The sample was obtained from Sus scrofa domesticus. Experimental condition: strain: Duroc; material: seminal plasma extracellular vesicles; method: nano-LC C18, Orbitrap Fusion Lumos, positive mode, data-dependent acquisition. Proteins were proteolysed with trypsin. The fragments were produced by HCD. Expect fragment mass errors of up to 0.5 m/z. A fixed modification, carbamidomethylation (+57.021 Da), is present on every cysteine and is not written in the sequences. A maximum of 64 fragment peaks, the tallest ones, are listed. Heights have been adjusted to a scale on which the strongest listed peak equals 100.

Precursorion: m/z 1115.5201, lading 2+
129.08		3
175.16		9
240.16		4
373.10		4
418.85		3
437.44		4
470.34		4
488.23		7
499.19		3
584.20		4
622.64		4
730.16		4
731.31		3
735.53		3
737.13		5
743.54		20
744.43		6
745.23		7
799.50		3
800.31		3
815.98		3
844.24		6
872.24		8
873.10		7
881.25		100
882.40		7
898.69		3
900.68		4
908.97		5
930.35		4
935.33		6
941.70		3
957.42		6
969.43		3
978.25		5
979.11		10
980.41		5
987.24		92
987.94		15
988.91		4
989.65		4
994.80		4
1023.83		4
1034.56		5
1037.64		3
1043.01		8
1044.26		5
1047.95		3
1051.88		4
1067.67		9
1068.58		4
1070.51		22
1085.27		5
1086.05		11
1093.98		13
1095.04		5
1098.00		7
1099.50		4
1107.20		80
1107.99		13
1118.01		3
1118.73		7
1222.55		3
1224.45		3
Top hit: KEPDCDVYRSHLFFCTR, probability 99%
Modifications: only the fixed ones
Observed mass: 2229.026 Da
Order not fixed by the main ion series: K1-E2, P3-D4, C5-D6, Y8-R9, H11-L12, F13-T16
Fragment matches:
m/z 175.16: y1
m/z 730.16: y5
m/z 980.41: y7
m/z 1067.67: y8
m/z 743.54: y11++
m/z 881.25: y13++
m/z 987.24: y15++
m/z 470.34: b4
m/z 745.23: b6
m/z 844.24: b7
m/z 240.16: b2-H2O
m/z 1222.55: a10
m/z 1068.58: y8 M+1